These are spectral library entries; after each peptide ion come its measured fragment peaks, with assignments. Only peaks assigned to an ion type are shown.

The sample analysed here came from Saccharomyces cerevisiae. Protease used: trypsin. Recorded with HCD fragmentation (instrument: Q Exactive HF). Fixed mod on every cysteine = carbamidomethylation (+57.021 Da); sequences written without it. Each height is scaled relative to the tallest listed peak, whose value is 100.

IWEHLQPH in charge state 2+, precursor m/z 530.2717
-----
- 110.072,48 (immonium H)
- 156.077,100 (y1)
- 159.092,18 (immonium W)
- 235.119,23 (y2-18)
- 253.130,49 (y2)
- 272.176,24 (a2)
- 316.169,20 (y5^2+)
- 363.176,13 (y3-18)
- 364.162,14 (y3-17)
- 379.209,15 (internal-HLQ)
- 380.195,15 (internal-EHL)
- 465.222,20 (y7-17^2+)
- 473.729,22 (y7^2+)
- 494.275,11 (y4)
- 508.253,24 (internal-EHLQ)
- 566.273,17 (b4)
- 631.330,20 (y5)
- 742.366,10 (y6-18)
- 760.375,20 (y6)
- 807.412,10 (b6)
-----
Estimated probability: 99%